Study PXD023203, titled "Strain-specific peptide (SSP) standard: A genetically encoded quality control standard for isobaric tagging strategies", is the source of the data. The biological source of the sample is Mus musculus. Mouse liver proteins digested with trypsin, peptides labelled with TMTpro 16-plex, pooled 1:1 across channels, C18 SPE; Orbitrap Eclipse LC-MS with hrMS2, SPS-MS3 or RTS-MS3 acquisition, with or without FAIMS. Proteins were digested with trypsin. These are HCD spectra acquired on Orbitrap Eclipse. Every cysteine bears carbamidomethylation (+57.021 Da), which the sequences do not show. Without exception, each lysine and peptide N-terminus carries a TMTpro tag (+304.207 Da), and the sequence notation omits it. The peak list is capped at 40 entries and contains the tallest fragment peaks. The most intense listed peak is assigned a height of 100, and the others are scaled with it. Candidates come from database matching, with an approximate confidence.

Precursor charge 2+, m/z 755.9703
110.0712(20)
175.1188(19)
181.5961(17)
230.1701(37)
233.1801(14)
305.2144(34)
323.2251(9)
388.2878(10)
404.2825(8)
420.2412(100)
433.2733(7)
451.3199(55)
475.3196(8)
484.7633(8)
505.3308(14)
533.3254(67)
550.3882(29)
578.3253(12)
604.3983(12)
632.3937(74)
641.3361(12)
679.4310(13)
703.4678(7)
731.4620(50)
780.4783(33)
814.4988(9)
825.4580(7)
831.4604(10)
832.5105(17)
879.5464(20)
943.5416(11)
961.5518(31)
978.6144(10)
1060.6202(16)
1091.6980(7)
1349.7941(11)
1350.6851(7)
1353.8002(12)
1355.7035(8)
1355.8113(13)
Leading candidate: DIVVTEVK (0.99)
Mods: only the fixed ones; Bonds covered: 7 of 7; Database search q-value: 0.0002; Species: Mus musculus; Residues the ladder does not order: none
Annotated peaks: 420.2412 is b1, 632.3937 is b3, 533.3254 is b2, 451.3199 is y1, 731.4620 is b4, 305.2144 is tag ion, 780.4783 is y4, 961.5518 is b6, 550.3882 is y2, 879.5464 is y5, 832.5105 is b5, 1060.6202 is b7, 505.3308 is a2, 679.4310 is y3, 604.3983 is a3, 943.5416 is b6-H2O, 978.6144 is y6, 814.4988 is b5-H2O, 703.4678 is a4, 1091.6980 is y7